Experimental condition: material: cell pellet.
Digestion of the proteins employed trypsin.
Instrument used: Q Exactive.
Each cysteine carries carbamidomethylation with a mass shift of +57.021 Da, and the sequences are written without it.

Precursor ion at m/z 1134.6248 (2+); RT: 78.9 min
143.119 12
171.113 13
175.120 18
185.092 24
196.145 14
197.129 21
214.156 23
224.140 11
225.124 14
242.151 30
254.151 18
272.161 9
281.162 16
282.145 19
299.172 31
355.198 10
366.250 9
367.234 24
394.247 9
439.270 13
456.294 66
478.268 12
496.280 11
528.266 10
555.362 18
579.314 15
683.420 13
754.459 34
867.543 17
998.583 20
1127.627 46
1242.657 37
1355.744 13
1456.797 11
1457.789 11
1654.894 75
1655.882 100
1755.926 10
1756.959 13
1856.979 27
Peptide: QLGLTTPTTLDEMIAQVPAIR (confidence 99%)
Modifications: none
Calculated mass: 2267.2195 Da
Share of listed intensity explained: 75%
Bond coverage: 16 of 20
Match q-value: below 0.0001
Annotation: 175.120 y1+, 456.294 y4+, 555.362 y5+, 683.420 y6+, 754.459 y7+, 867.543 y8+, 998.583 y9+, 1127.627 y10+, 1242.657 y11+, 1355.744 y12+, 1456.797 y13+, 1654.894 y15+, 1755.926 y16+, 1856.979 y17+, 242.151 b2+, 299.172 b3+, 439.270 y4-NH3+, 224.140 b2-H2O+, 225.124 b2-NH3+, 281.162 b3-H2O+, 282.145 b3-NH3+, 394.247 b4-H2O+, 496.280 b5-NH3+, 214.156 a2+, 143.119 int LG-CO, 171.113 int LG, 197.129 int VP, 254.151 int GLT-H2O, 272.161 int GLT, 528.266 int PTTLD, 1457.789 y13+ isotope